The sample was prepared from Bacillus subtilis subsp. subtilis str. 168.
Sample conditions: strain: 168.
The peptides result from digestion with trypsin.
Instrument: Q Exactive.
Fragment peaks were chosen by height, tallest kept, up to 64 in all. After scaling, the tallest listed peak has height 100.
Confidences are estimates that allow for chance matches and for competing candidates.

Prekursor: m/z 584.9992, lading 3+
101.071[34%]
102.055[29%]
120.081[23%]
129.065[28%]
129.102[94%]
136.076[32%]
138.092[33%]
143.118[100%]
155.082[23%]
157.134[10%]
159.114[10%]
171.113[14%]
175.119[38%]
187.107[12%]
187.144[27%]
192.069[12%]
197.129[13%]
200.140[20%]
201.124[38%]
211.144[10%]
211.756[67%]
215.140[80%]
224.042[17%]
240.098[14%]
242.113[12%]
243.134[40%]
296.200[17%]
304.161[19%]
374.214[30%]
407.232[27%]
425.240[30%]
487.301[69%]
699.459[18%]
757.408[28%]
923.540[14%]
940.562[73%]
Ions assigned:
175.12 → y1
374.21 → y3
487.30 → y4
699.46 → y6
940.56 → y9
243.13 → b2
923.54 → y9-NH3
425.24 → b4-H2O
102.06 → a1
215.14 → a2
242.11 → int(PGS)
101.07 → imm(Q)
What it could be:
  EIVTIEQPGSIVLQAR: fairly high
Modified residues: none
Chemical formula: C77H133N21O25
Intensity explained: 40%
Bond coverage: 6 of 15
Protein: Beta sliding clamp (dnaN, P05649)
Position in protein: 65-80
Species: Bacillus subtilis